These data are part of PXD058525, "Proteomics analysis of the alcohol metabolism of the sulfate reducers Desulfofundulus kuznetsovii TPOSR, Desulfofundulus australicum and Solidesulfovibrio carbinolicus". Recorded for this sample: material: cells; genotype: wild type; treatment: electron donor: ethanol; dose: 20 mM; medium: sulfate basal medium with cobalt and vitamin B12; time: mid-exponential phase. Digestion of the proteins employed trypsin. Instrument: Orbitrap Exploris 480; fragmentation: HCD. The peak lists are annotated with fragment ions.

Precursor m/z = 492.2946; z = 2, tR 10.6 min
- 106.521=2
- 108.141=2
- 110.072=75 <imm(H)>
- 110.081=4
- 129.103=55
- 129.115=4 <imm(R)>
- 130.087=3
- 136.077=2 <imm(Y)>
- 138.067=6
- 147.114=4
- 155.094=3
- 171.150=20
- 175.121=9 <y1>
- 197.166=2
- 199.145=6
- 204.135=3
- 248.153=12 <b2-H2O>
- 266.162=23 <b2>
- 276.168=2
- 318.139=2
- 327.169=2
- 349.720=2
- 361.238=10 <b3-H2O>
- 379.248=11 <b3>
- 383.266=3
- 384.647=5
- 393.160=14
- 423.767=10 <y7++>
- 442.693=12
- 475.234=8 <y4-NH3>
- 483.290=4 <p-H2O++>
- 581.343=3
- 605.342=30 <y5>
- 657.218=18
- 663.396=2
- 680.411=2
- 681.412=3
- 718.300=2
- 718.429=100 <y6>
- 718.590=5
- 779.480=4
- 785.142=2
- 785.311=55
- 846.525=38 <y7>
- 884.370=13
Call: HKLLPYGR
How sure: strong, 95%
Also possible: none found
PTMs: none | Monoisotopic mass: 982.5712 Da | Precursor mass error: +3.5 ppm | Matched intensity: 56% | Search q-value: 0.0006 | Protein match: Glycosyltransferase RgtA/B/C/D-like domain-containing protein (C3Y92_19470, A0A4P6HT11) | Observed mass: 982.575 Da | Residues the ladder does not order: L4-G7